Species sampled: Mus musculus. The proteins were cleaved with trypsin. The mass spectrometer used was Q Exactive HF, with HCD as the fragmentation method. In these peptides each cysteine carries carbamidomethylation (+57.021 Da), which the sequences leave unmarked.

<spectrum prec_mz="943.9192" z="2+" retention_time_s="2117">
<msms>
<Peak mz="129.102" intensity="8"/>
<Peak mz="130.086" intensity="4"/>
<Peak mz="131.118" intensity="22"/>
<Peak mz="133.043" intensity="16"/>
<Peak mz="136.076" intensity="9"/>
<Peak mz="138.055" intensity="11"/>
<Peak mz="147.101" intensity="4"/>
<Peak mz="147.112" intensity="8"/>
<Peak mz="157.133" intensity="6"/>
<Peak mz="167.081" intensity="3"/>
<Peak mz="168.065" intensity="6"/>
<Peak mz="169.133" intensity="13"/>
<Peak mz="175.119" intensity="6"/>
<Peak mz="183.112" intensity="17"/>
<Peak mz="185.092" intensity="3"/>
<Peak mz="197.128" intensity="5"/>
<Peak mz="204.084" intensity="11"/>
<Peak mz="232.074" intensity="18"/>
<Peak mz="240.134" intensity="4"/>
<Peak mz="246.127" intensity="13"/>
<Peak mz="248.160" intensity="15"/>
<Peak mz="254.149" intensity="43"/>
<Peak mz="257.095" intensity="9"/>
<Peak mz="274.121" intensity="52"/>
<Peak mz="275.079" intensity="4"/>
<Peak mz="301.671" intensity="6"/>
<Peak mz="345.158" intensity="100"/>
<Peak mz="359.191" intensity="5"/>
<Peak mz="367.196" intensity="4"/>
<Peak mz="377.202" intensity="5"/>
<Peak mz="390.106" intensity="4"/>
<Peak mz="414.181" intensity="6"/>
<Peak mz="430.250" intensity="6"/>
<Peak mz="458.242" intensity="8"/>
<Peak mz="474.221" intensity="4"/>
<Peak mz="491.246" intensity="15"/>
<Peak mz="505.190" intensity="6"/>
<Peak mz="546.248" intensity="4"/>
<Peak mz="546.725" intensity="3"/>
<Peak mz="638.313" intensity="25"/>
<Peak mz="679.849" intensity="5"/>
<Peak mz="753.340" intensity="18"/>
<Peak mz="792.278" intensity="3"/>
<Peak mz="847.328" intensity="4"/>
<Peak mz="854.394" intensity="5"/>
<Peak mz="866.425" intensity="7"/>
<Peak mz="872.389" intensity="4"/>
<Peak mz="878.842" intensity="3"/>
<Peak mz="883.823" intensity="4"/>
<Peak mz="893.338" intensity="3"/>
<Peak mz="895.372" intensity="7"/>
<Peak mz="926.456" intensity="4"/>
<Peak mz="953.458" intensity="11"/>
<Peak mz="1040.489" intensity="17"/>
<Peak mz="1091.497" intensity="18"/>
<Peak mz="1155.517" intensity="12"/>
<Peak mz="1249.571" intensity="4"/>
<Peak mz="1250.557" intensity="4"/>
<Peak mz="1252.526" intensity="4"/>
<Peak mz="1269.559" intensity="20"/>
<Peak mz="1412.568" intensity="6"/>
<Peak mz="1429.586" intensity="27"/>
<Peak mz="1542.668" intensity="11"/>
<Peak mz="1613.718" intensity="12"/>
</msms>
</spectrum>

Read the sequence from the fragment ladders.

The precursor is at m/z 943.9192, its charge is 2+, and its neutral mass is 1885.824 Da.

y series (read from the C-terminus; start 19.018, water plus a proton):
y1 147.112: +128.094 = K
y2 248.160: +101.048 = T
y3 377.202: +129.042 = E
y4 491.246: +114.044 = N
y5 638.313: +147.067 = F
y6 753.340: +115.027 = D
y7 866.425: +113.085 = L/I
y8 953.458: +87.033 = S
y9 1040.489: +87.031 = S
y10 1155.517: +115.028 = D
y11 1269.559: +114.042 = N
y12 1429.586: +160.027 = C(+57.02)
y13 1542.668: +113.082 = L/I
y14 1613.718: +71.050 = A
What remains between the final y ion and the whole peptide (MH+)? 273.11 = a gap that may be C(+57.02) + L/I, or S + W (this step gives no order)

Stepping through the b ions from the N-terminus, beginning from a proton (1.007):
b2 274.121: +273.114 = a gap that may be C(+57.02) + L/I, or S + W (this step gives no order)
b3 345.158: +71.037 = A
b4 458.242: +113.084 = L/I

The steps fix <273.114>ALCNDSSLDFNETK, where a mass stands for residues that they leave open. L = Leu or Ile.

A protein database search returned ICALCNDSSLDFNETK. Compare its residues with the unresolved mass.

The gap of 273.114 is IC(+57.02), calculated 273.115.
Total: 1885.819 Da calculated, 1885.824 Da from the precursor.

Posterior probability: 99%
Labelled peaks:
129.102  y1-H2O
130.086  y1-NH3
133.043  imm. C(cam)
147.112  y1
232.074  int CA
246.127  a2
248.160  y2
274.121  b2
275.079  int CN
345.158  b3
359.191  y3-H2O
377.202  y3
390.106  int CND
430.250  a4
458.242  b4
474.221  y4-NH3
491.246  y4
505.190  int CALC
638.313  y5
753.340  y6
866.425  y7
953.458  y8
1040.489  y9
1155.517  y10
1252.526  y11-NH3
1269.559  y11
1412.568  y12-NH3
1429.586  y12
1542.668  y13
1613.718  y14